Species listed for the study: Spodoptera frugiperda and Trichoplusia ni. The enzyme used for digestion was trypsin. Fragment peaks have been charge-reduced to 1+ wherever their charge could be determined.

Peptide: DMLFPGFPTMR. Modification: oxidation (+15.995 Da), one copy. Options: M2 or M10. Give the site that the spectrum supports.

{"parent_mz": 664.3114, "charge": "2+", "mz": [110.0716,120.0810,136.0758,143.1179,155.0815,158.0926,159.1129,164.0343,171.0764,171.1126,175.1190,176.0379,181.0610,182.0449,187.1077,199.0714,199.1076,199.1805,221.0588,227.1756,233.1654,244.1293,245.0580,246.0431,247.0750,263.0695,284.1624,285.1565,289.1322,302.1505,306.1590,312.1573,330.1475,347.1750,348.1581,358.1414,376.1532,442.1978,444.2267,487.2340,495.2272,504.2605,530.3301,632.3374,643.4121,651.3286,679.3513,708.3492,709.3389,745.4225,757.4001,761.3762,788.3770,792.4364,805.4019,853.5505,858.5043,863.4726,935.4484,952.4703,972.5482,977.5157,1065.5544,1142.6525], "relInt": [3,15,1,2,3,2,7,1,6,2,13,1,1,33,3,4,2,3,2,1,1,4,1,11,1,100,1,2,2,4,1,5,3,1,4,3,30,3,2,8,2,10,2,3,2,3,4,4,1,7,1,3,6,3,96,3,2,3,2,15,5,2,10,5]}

What is seen for b2 at 263.0695, b3 at 376.1532 and y7 at 805.4019 fits M2 and does not fit M10. The location is M2: DM[Oxidation]LFPGFPTMR.

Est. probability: 0.99
Marked peaks: y1 (175.1190), y2 (306.1590), y4 (504.2605), y5 (651.3286), y6 (708.3492), y7 (805.4019), y8 (952.4703), y9 (1065.5544), b2 (263.0695), b3 (376.1532), y1-NH3 (158.0926), y2-NH3 (289.1322), y4-NH3 (487.2340), y7-NH3 (788.3770), y8-NH3 (935.4484), b2-CH4SO (199.0714), b2-H2O (245.0580), b3-CH4SO (312.1573), b3-H2O (358.1414), a3 (348.1581), int PG (155.0815), int PT-CO (171.1126), int PT (199.1076), int FPG (302.1505), int PTM (330.1475), immonium F (120.0810)